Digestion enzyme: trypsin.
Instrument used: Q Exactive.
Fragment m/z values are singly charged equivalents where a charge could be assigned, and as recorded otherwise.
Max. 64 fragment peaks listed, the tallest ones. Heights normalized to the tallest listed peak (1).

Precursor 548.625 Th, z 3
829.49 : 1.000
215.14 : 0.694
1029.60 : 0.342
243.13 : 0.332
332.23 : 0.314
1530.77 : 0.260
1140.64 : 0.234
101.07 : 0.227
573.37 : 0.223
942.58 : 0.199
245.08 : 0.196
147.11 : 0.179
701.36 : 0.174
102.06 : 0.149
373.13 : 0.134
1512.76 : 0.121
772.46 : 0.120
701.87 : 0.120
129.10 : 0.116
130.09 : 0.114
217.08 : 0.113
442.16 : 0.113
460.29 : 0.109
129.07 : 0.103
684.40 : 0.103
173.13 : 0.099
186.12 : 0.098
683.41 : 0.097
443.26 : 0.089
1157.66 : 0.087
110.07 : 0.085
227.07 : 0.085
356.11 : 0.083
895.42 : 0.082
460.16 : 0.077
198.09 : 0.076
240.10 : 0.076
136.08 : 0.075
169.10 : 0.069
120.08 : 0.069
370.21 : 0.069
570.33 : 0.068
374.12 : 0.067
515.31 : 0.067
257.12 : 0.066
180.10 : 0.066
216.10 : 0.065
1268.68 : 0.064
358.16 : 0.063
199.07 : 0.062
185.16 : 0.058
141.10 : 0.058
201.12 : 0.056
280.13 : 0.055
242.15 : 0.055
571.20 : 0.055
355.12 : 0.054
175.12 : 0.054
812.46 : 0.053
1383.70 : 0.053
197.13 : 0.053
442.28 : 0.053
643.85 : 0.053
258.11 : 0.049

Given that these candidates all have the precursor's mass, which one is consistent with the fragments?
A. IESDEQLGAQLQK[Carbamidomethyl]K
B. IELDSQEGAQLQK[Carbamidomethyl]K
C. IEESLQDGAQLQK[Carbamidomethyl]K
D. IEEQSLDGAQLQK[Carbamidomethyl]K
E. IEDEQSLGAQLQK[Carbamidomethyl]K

IEDEQSLGAQLQK[Carbamidomethyl]K, labeled E.

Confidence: 90%
Ion assignments: y7 = 829.49 | a2 = 215.14 | y9 = 1029.60 | b2 = 243.13 | y2 = 332.23 | y13 = 1530.77 | y10-NH3 = 1140.64 | immonium Q = 101.07 | y4 = 573.37 | y8 = 942.58 | int ED = 245.08 | y1 = 147.11 | immonium E = 102.06 | int DEQ = 373.13 | y13-H2O = 1512.76 | y6 = 772.46 | y1-H2O = 129.10 | y1-NH3 = 130.09 | int ED-CO = 217.08 | y3 = 460.29 | int GA = 129.07 | y5-NH3 = 684.40 | int SL-CO = 173.13 | y3-NH3 = 443.26 | y10 = 1157.66 | int ED-H2O = 227.07 | int EDE-H2O = 356.11 | int DEQS = 460.16 | int QS-H2O = 198.09 | int EQ-H2O = 240.10 | int QLQ = 370.21 | y10-H2O++ = 570.33 | int EDE = 374.12 | y9++ = 515.31 | int GAQ = 257.12 | int QS = 216.10 | y11-H2O = 1268.68 | b3 = 358.16 | int SL = 201.12 | int QL = 242.15 | int DEQ-H2O = 355.12 | y7-NH3 = 812.46 | y3-H2O = 442.28 | y11++ = 643.85 | int EQ = 258.11